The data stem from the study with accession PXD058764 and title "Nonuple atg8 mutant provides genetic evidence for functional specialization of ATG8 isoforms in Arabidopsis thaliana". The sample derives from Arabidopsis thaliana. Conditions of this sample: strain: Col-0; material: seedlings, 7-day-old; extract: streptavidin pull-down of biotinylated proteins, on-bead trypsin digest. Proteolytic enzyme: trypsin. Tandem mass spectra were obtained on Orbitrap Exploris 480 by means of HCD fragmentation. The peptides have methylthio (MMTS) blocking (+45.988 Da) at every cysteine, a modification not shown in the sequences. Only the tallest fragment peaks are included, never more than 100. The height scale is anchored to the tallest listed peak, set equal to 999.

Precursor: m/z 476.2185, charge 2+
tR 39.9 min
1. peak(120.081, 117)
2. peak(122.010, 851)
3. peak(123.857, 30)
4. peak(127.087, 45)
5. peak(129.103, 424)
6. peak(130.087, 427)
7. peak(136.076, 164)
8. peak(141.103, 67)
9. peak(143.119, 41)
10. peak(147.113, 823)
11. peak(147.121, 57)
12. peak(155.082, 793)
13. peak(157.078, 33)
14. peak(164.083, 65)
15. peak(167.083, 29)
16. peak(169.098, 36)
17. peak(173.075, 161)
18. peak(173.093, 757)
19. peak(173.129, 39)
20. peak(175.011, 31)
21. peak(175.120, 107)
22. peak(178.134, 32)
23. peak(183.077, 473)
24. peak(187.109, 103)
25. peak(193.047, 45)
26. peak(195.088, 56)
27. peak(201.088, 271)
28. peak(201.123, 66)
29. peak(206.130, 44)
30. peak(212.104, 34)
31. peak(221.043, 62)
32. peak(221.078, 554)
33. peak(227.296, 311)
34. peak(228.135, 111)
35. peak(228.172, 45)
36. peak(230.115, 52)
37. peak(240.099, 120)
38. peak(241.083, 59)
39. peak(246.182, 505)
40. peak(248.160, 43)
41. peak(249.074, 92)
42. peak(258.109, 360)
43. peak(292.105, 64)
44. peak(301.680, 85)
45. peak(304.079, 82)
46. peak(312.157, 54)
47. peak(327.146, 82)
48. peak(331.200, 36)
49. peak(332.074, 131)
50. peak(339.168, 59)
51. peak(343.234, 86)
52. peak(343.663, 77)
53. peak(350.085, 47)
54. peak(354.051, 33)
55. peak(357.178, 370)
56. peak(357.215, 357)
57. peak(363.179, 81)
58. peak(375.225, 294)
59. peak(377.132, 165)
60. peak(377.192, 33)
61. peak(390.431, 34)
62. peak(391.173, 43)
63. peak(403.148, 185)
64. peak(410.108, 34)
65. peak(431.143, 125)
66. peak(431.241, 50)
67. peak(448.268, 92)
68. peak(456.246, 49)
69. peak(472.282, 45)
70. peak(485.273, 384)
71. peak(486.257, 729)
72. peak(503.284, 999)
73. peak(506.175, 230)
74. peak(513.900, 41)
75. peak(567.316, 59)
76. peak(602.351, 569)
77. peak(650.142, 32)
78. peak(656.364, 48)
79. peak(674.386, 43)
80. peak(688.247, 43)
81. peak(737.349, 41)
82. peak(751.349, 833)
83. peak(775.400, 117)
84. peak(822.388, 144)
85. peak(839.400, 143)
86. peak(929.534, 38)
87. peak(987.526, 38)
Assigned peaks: y1 147.113; y2 246.182; y3 375.225; y4 503.284; y5 602.351; y5 2+ 301.680; y6 751.349; y7 822.388; b2 201.088; b3 350.085; y1-H2O 129.103; y1-NH3 130.087; y2-H2O 228.172; y3-H2O 357.215; y4-H2O 485.273; y4-NH3 486.257; b2-H2O 183.077; b3-H2O 332.074; b4-H2O 431.143; b6-H2O 688.247; a2 173.093; int AC-CO 193.047; int AC 221.043; int CV-CO 221.078; int VQ 228.135; int QE-CO 230.115; int QE-H2O 240.099; int CV 249.074; int QE 258.109; int VQE-H2O 339.168; int VQE 357.178; int CVQ 377.132; int VQEV 456.246; int CVQE 506.175
Peptide call: EACVQEVK
Chance of being right: 99%
Alternatives: none
Formula: C38H66N10O14S2
Precursor mass error: +2.4 ppm
Cleavages seen: 7 of 7
Precursor neutral mass: 950.422 Da
Order not fixed by the main ion series: none